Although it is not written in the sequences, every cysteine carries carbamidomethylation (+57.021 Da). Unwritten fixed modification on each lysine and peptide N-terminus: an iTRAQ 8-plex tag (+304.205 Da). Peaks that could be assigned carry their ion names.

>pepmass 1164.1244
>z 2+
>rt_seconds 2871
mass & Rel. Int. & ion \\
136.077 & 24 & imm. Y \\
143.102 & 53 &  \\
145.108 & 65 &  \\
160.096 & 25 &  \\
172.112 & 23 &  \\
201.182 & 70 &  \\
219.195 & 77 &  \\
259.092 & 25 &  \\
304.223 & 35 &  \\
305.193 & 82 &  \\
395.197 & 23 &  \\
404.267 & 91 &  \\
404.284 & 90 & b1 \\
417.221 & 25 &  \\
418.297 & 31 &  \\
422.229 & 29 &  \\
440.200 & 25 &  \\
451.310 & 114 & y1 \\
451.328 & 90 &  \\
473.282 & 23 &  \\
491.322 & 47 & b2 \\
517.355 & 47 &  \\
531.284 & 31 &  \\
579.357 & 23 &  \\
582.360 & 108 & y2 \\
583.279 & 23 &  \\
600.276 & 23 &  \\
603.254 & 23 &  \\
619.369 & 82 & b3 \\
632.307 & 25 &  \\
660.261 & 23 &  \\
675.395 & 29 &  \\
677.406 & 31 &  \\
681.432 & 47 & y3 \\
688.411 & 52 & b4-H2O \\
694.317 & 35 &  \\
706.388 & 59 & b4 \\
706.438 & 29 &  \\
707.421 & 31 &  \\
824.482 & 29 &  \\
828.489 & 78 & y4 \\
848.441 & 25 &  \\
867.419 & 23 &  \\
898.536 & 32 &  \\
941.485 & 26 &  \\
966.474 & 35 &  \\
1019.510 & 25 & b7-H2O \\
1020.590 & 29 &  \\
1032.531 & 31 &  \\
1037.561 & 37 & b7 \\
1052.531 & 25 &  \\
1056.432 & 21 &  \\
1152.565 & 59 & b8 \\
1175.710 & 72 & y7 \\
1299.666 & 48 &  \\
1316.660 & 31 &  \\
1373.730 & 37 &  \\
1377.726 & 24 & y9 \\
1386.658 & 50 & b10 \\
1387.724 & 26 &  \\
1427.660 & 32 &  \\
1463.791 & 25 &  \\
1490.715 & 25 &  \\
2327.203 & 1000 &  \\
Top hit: VSQSPFSDYALFVMK
Reliability: 99%
Alternatives: nothing close
Formula: C94[13C]14H167N23[15N]2O29S; Precursor mass error: -6.4 ppm; Precursor neutral mass: 2326.234 Da

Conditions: The sample is from Arachis hypogaea. Recorded for this sample: run type: fraction series; material: shell; extract: high-pH reversed-phase peptide fraction; itraq channels: mixed treatment conditions. Digestion: trypsin. The peptides were measured on TripleTOF 5600.